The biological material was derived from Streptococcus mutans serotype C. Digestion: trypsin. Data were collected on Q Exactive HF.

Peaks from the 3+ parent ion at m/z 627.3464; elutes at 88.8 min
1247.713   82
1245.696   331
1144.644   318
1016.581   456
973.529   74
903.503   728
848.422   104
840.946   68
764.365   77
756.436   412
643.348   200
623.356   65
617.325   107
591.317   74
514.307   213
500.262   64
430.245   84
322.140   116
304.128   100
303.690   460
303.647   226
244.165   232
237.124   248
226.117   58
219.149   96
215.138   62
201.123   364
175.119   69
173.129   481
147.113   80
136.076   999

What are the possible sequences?
VTYGTLTQLFLENRPK
ID confidence: near certain

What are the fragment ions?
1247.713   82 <unassigned>
1245.696   331 <y10>
1144.644   318 <y9>
1016.581   456 <y8>
973.529   74 <unassigned>
903.503   728 <y7>
848.422   104 <unassigned>
840.946   68 <unassigned>
764.365   77 <unassigned>
756.436   412 <y6>
643.348   200 <y5>
623.356   65 <y10^2>
617.325   107 <b6-18>
591.317   74 <unassigned>
514.307   213 <y4>
500.262   64 <unassigned>
430.245   84 <unassigned>
322.140   116 <TYG internal>
304.128   100 <TYG-18 internal>
303.690   460 <unassigned>
303.647   226 <unassigned>
244.165   232 <y2>
237.124   248 <unassigned>
226.117   58 <unassigned>
219.149   96 <unassigned>
215.138   62 <TL internal>
201.123   364 <b2>
175.119   69 <unassigned>
173.129   481 <a2>
147.113   80 <y1>
136.076   999 <Imm-Y>

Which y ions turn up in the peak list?
y1, y2, y4, y5, y6, y7, y8, y9 and y10.